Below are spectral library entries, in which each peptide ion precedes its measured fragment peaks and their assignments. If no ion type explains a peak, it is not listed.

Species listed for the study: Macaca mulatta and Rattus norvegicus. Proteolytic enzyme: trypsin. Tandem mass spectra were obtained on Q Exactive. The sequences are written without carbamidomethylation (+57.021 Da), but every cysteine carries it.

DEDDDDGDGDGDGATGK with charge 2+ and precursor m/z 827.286
217.082(100) a2; 245.076(96) b2; 777.334(96) y9;
129.102(94) y1-18; 949.384(79) y11; 605.286(70) y7;
305.182(70) y3; 892.360(41) y10; 433.240(40) y5;
147.112(36) y1; 360.101(32) b3; 720.314(30) y8;
204.133(27) y2; 1179.428(23) y13
Chance of being right: 99%